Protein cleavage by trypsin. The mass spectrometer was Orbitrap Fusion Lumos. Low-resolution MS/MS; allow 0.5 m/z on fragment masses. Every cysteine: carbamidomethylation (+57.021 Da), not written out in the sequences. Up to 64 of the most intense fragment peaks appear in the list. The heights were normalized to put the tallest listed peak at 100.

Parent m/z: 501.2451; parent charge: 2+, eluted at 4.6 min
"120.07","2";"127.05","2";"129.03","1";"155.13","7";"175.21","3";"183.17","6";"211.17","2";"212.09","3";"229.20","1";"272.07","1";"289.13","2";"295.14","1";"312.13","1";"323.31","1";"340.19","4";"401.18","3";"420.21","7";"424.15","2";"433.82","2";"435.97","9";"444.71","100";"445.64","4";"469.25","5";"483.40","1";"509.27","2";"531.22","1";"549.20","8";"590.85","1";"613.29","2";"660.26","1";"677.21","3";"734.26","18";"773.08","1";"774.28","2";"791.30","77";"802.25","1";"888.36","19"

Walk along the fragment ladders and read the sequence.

With a charge of 2+, the precursor at m/z 501.2451 amounts to 1000.476 Da as a neutral molecule.

y ions: C-terminus first, starting mass water plus a proton (19.018):
y1 175.21: +156.19 = R
y2 289.13: +113.92 = N
y3 420.21: +131.08 = M
y4 549.20: +128.99 = E
y5 677.21: +128.01 = K/Q
y6 734.26: +57.05 = G
y7 791.30: +57.04 = G
y8 888.36: +97.06 = P
Step from the last y ion to MH+: 113.12 = L/I

Record: peptide IPGGQEMNR, matched; mass 1000.476 Da, calculated. The steps do not tell L from I or K from Q, so the letters chosen there are not shown by the ladders.

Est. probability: 0.99
Explained peaks:
- 444.71: y8^2
- 791.30: y7
- 888.36: y8
- 734.26: y6
- 549.20: y4
- 420.21: y3
- 183.17: a2
- 175.21: y1
- 677.21: y5
- 774.28: y7-NH3
- 289.13: y2